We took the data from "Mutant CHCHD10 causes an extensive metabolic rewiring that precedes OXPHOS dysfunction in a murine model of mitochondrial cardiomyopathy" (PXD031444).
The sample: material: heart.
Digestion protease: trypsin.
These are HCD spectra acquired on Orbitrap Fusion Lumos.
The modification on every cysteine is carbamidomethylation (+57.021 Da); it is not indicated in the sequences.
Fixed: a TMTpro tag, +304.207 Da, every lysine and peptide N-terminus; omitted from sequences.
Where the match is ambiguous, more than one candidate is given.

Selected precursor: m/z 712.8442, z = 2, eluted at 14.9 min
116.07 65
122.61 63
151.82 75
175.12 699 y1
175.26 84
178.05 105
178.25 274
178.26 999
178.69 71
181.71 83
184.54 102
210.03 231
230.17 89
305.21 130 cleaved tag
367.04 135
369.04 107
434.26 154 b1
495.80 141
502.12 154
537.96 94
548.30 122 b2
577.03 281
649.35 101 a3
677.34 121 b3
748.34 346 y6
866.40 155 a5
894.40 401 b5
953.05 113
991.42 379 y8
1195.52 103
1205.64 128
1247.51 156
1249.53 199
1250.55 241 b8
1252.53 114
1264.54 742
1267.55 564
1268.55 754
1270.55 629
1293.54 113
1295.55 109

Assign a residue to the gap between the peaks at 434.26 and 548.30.
Delta = 114.04; match: asparagine (N) (residue mass 114.04).

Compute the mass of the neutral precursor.
Taking the proton mass 1.00728 off the m/z and then multiplying by 2 gives 1423.674 Da.

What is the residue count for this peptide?
A total of 9 residues.

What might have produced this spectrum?
1. ENEGCLQDR (prob. 95%)

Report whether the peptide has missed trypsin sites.
Zero.

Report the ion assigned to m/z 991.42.
The peak at m/z 991.42 is the ion y8, which here means the last 8 residues (NEGCLQDR), charge 1+.

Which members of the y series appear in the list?
y1, y6 and y8.

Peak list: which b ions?
b1, b2, b3, b5 and b8.